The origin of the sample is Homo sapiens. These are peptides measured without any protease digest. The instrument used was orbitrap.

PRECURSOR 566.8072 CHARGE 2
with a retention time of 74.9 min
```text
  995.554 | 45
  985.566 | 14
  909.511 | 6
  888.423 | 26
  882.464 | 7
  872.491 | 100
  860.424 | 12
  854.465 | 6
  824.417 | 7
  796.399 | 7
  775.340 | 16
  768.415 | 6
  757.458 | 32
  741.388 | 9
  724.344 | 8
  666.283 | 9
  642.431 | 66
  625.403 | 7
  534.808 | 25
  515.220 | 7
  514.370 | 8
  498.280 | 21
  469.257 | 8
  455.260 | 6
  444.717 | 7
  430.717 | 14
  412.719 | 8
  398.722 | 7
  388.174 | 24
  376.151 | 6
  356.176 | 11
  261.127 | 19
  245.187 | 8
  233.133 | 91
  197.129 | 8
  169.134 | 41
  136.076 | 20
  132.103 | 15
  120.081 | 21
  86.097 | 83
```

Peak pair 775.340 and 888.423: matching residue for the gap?
The gap equals 113.083 and corresponds to leucine or isoleucine (L/I), which has a residue mass of 113.084.

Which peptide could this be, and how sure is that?
M[+15.9949]LDDQRLLL
Confidence: 99%

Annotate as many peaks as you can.
L/I immonium at 86.097, y1 at 132.103, b2-CH4SO at 197.129, a2 at 233.133, y2 at 245.187, b2 at 261.127, b3 at 376.151, b6^2+ at 388.174, b7^2+ at 444.717, y4 at 514.370, int(DDQR) at 515.220, p-CH4SO^2+ at 534.808, y5-NH3 at 625.403, y5 at 642.431, y6 at 757.458, b6 at 775.340, y7-H2O at 854.465, y7 at 872.491, b7 at 888.423, y8 at 985.566

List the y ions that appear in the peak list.
y1, y2, y4, y5, y6, y7 and y8.

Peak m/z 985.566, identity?
m/z 985.566 is identified as y8, representing the last 8 residues (LDDQRLLL), charge 1+.

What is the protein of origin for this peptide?
Lysosomal acid glucosylceramidase (GBA1, P04062), residues 319 to 327.

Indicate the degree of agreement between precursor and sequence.
Theoretical m/z = 566.8052, thus error = +3.6 ppm.